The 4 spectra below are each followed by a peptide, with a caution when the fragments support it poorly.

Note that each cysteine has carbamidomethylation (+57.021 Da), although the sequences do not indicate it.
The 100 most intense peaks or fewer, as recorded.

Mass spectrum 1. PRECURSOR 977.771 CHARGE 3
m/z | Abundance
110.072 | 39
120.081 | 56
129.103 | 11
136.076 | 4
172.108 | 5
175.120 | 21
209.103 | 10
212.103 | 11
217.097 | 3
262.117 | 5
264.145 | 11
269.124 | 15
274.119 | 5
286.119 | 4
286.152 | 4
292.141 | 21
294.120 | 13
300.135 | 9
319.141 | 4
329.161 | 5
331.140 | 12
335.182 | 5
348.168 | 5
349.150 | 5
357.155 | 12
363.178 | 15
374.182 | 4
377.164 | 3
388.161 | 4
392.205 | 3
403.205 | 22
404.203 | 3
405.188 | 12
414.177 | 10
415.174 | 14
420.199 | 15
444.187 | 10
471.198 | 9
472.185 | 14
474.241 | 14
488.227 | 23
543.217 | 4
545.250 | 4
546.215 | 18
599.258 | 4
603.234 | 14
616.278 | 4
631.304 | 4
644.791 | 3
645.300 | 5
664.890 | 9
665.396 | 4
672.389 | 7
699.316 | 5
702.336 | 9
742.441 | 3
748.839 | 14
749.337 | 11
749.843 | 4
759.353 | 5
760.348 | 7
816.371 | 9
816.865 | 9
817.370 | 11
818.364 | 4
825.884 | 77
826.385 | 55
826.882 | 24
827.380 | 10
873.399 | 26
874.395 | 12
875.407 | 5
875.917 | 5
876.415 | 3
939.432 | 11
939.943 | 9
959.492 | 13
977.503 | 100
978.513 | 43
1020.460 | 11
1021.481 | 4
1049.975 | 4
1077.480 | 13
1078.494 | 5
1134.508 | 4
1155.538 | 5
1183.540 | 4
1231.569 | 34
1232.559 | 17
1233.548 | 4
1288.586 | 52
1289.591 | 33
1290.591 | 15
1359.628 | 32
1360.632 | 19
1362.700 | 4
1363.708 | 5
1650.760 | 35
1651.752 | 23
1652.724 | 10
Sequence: unidentified
Observed mass: 2930.291 Da

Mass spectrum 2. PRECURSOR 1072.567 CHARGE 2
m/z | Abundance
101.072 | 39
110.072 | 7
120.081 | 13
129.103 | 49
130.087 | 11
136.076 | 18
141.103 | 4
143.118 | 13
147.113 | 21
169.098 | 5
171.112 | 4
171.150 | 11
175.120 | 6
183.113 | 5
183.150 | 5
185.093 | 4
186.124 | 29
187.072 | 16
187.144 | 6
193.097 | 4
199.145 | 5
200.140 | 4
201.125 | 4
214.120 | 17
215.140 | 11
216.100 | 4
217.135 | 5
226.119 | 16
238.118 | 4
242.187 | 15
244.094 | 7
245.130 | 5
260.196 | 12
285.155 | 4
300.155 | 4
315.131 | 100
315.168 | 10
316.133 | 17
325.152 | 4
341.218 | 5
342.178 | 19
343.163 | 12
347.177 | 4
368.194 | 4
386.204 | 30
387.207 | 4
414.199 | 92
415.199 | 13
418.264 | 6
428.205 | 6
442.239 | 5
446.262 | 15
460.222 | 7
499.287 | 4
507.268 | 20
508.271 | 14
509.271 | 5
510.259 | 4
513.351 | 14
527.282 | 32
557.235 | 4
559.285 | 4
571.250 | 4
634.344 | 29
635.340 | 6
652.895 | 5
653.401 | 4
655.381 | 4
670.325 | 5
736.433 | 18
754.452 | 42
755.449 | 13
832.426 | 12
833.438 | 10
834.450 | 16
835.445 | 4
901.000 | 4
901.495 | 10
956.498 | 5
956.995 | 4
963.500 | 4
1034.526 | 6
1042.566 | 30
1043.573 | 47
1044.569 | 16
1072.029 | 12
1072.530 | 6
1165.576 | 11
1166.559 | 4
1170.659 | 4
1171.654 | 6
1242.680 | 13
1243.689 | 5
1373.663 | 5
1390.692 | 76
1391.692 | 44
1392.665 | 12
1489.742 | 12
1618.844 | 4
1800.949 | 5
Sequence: no peptide assigned
Observed mass: 2143.119 Da

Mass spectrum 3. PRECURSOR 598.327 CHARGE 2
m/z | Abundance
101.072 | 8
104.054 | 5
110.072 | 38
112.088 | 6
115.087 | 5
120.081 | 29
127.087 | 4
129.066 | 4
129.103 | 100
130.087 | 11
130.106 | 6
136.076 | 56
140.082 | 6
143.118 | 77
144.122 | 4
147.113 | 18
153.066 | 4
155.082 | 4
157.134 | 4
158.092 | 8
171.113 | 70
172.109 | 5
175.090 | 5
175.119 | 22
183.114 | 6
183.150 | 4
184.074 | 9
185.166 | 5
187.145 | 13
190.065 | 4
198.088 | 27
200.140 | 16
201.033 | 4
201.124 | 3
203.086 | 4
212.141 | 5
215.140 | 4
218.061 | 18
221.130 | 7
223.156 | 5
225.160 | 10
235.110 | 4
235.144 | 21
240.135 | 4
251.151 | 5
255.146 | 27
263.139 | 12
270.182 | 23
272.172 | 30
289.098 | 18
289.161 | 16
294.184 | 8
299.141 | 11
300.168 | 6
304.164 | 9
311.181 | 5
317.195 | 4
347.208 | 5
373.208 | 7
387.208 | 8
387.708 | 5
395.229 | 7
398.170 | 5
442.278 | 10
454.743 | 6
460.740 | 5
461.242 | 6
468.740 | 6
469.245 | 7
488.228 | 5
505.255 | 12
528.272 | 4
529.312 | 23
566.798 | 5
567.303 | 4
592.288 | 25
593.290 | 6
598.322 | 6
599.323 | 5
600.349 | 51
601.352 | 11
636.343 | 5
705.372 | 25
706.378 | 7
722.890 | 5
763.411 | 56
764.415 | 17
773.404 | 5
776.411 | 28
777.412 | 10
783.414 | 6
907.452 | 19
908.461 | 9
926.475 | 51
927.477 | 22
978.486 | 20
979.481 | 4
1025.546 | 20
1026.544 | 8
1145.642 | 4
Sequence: unassigned
Observed mass: 1194.639 Da

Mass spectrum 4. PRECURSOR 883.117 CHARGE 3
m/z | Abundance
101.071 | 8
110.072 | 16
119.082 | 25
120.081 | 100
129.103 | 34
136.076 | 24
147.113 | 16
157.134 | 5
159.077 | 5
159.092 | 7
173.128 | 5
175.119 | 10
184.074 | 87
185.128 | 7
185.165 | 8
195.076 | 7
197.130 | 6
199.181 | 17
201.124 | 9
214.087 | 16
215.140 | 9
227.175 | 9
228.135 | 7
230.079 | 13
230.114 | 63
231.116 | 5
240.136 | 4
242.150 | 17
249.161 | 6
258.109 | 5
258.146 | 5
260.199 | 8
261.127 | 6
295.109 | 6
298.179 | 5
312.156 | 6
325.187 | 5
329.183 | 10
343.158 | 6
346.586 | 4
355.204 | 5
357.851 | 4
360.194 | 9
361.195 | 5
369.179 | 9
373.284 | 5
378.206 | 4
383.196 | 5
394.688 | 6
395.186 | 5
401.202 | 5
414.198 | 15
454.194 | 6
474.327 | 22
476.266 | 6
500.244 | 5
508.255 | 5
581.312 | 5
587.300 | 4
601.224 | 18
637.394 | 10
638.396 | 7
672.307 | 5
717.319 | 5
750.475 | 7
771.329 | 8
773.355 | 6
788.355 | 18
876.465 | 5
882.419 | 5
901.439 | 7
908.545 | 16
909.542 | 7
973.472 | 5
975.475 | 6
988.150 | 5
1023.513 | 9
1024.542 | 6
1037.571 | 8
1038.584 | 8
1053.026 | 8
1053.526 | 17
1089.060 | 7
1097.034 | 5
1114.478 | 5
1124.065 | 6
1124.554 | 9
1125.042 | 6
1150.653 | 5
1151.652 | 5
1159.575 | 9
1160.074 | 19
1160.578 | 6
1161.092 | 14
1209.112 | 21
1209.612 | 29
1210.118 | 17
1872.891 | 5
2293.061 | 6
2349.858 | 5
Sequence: none found
Observed mass: 2646.329 Da

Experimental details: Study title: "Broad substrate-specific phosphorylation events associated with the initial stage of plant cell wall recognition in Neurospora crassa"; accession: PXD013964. Sample origin: Neurospora crassa. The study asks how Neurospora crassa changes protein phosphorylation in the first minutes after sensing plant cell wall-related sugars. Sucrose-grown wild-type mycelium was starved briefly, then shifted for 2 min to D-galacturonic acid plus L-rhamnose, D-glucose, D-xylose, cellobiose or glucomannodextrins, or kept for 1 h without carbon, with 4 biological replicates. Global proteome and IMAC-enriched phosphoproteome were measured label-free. Sample details: strain: FGSC 2489; genotype: wild type; medium: Vogel's salts, pre-grown on 2% sucrose; treatment: D-xylose; dose: 2 mM; time: 2 minute. The digest was prepared with trypsin. MS used: Q Exactive.